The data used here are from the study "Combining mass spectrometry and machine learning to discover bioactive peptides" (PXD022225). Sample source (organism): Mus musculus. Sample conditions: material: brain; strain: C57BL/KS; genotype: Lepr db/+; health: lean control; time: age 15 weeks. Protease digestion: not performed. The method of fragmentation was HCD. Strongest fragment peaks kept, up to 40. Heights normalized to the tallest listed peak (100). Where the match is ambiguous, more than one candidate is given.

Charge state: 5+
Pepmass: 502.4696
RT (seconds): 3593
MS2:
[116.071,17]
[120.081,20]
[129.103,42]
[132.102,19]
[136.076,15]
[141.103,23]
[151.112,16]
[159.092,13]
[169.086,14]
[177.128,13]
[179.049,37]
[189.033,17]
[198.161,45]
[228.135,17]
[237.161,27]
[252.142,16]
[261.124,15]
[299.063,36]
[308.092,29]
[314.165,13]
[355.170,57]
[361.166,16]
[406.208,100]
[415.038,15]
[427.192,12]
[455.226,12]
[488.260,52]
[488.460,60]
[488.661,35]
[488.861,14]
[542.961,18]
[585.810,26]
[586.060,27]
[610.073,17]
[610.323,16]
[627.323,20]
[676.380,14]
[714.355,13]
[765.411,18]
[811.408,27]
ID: APSGRMSVLKNLQSLDPSHRISD (0.60)
Labelled peaks: 141.103 -> a2+, 228.135 -> a3+, 314.165 -> y5++, 406.208 -> y7++, 488.260 -> y22^5, 488.460 -> y22^5 isotope, 488.661 -> y22^5 2nd isotope, 488.861 -> y22^5 3rd isotope, 627.323 -> y5+, 714.355 -> y6+, 811.408 -> y7+